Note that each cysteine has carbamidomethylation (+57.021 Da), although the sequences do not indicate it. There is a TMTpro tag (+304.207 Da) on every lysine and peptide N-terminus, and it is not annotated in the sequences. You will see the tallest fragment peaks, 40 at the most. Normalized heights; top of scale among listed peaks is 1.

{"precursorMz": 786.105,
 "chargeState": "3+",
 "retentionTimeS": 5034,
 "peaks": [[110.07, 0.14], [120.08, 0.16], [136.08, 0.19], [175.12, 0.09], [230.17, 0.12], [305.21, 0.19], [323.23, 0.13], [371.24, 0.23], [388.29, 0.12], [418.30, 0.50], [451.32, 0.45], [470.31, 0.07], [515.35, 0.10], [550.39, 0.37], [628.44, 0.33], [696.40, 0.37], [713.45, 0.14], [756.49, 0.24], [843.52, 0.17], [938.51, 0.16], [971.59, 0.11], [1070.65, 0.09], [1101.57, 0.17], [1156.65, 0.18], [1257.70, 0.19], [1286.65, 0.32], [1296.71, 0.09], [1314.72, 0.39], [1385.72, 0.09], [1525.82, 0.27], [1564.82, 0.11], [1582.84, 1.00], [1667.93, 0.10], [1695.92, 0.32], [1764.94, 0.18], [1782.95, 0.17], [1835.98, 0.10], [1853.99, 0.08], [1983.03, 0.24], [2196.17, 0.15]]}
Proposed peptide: LPLQSQVGQYNQPEVPVR [0.99]
Molecular formula: C99[13C]7H171N27[15N]2O31
Theoretical neutral mass: 2355.2871 Da
Intensity explained: 40%
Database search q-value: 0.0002
Organism: Rattus norvegicus
Observed mass: 2355.293 Da
Fragment matches: 136.08 imm(Y), 175.12 y1, 305.21 whole tag, 371.24 y3, 418.30 b1, 470.31 y4, 515.35 b2, 628.44 b3, 696.40 y6, 756.49 b4, 843.52 b5, 938.51 y8, 971.59 b6, 1070.65 b7, 1101.57 y9, 1286.65 y11, 1385.72 y12

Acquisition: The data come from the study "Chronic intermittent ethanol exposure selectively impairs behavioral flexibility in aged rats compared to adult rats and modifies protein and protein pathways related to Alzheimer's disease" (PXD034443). The sample was sourced from Rattus norvegicus. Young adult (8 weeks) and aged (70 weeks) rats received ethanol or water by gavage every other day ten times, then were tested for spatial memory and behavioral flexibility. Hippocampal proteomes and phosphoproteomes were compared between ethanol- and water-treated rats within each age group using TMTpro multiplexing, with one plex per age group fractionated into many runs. Experimental condition: material: hippocampus; time: young adult (8 weeks old at start); tmt mix: ethanol gavage and water gavage rats; fraction: 7. Enzymatic digestion was performed using trypsin. Run on Q Exactive HF.